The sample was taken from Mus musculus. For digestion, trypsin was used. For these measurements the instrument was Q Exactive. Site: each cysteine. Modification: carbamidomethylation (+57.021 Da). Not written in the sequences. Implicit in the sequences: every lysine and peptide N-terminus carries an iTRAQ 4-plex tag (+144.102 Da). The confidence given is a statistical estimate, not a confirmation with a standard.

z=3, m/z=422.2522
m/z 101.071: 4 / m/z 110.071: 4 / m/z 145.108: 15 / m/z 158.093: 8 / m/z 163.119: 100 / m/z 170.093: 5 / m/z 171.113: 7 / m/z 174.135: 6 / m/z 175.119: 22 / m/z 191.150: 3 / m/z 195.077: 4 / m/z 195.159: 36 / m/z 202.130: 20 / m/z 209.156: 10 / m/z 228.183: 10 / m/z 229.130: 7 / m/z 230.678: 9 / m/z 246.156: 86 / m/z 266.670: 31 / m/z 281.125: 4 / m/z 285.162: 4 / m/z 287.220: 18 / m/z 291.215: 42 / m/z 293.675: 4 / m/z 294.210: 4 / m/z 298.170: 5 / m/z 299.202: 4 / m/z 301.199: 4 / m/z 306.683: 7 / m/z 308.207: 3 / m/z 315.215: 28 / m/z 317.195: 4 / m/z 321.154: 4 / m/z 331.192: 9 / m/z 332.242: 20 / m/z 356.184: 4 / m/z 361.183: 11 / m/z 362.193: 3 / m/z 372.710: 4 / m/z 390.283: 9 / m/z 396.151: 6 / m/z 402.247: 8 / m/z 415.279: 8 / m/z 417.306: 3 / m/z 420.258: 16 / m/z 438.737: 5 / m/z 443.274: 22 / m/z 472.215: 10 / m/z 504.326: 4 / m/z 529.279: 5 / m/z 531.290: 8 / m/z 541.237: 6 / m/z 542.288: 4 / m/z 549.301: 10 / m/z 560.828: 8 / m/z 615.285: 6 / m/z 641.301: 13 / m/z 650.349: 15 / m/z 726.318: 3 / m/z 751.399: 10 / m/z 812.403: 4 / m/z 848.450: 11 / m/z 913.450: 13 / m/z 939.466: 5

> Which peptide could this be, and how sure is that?
KPTTEEK
How sure: 99%

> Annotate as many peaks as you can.
145.108 → cleaved tag
209.156 → b1^2
291.215 → y1
299.202 → b3-H2O^2
308.207 → b3^2
402.247 → y2-H2O
417.306 → b1
420.258 → y2
531.290 → y3-H2O
549.301 → y3
650.349 → y4
751.399 → y5
848.450 → y6